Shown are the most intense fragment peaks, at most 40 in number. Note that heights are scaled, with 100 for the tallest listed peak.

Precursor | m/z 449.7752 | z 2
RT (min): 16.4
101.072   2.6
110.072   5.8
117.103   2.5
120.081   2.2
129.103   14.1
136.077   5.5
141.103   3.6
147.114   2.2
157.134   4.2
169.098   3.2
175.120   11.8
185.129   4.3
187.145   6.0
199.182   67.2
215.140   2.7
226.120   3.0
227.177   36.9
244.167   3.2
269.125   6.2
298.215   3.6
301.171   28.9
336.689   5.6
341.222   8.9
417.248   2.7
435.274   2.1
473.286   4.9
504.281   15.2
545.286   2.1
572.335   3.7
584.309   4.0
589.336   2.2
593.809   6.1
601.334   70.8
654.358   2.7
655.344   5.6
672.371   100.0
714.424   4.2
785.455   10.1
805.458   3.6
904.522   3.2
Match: LIAPSIER
Conf.: 0.99
Error: +8.3 ppm
Share of listed intensity explained: 80%
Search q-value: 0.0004
Species: Acididesulfobacillus acetoxydans
Residues whose order the peaks leave open: I6-E7
Fragment matches: 175.120: y1 +R, 417.248: y3 +IE, 504.281: y4 +S, 601.334: y5 +P, 301.171: y5^2, 672.371: y6 +A, 336.689: y6^2, 785.455: y7 +I, 227.177: b2 +LI, 298.215: b3 +A, 584.309: y5-NH3, 654.358: y6-H2O, 655.344: y6-NH3, 199.182: a2, 141.103: internal AP-CO, 157.134: internal IA-CO, 169.098: internal AP, 185.129: internal IA

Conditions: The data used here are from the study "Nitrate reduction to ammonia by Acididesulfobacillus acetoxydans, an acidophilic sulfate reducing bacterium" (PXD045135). The sample comes from Acididesulfobacillus acetoxydans. Experimental condition: strain: DSM 29876; material: cells; medium: anoxic basal medium with glycerol and yeast extract; time: mid-exponential phase; treatment: nitrate as electron acceptor (20 mM nitrate). Cleaved with trypsin. Spectra were recorded on Orbitrap Exploris 480 using HCD fragmentation.